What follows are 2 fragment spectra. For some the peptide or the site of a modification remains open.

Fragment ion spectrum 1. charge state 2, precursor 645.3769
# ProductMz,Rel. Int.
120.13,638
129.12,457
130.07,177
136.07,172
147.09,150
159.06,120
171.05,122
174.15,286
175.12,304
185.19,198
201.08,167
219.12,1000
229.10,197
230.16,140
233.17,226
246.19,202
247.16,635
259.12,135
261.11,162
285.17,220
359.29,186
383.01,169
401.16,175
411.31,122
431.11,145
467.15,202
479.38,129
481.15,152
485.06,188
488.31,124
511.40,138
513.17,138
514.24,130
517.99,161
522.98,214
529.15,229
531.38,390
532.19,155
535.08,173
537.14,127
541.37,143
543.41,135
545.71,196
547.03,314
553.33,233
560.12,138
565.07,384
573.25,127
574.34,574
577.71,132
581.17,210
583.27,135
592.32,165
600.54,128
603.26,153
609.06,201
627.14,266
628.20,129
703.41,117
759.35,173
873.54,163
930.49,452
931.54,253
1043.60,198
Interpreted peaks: 147.09 = y1 +K; 246.19 = y2 +V; 359.29 = y3 +L; 531.38 = y5 +TA; 873.54 = y8 +N(deam)LN; 930.49 = y9 +G; 1043.60 = y10 +I; 247.16 = b2 +VF; 759.35 = b7; 129.12 = y1-H2O; 229.10 = b2-H2O; 219.12 = a2; 120.13 = immonium F
Putative IDs:
- VFIGN(deam)LNTALVK, 50%
- VFIGNLN(deam)TALVK, 40%

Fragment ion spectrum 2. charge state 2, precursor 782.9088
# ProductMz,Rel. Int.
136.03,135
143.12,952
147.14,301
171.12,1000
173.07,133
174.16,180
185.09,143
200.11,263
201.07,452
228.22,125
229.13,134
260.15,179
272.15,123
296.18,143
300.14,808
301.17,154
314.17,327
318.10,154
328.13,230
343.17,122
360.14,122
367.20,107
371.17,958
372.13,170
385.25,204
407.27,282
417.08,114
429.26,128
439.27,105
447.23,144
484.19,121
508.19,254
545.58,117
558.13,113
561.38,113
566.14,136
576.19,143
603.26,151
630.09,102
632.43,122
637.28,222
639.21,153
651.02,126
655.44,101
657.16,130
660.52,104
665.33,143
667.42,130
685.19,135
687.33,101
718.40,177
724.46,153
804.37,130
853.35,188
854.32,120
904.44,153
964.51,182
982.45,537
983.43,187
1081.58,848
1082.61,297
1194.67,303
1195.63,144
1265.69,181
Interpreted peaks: 147.14 = y1 +K; 260.15 = y2 +I; 407.27 = y3 +F; 508.19 = y4 +T; 637.28 = y5 +E; 724.46 = y6 +S; 853.35 = y7 +E; 982.45 = y8 +E; 1081.58 = y9 +V; 1194.67 = y10 +I; 1265.69 = y11 +A; 171.12 = b2 +AV; 300.14 = b3 +E; 371.17 = b4 +A; 484.19 = b5 +I; 143.12 = a2; 272.15 = a3; 343.17 = a4; 372.13 = b4+i; 854.32 = y7+i; 983.43 = y8+i; 1082.61 = y9+i; 1195.63 = y10+i
Putative IDs:
- AVEAIVEESETFIK, 99%
Modified residues: none | From protein: Transcriptional repressor CTCF (CTCF, P49711) | Location: 5-18

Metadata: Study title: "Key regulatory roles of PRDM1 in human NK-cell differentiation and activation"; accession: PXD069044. The sample comes from Homo sapiens. The study examines how the transcription factor PRDM1 controls human NK-cell differentiation and stimulation. Proteins near PRDM1 were labelled by APEX2 proximity biotinylation in NK cells expressing APEX2-tagged PRDM1. The cells were cultured with feeder cells for 7 or 28 days before the labelled proteins were identified. Experimental condition: material: primary NK cells; treatment: feeder cell co-culture; time: 7 days. The peptides come from proteins digested with trypsin. Note that the data were acquired on Orbitrap Fusion Lumos with HCD fragmentation. Expect fragment mass errors of up to 0.5 m/z.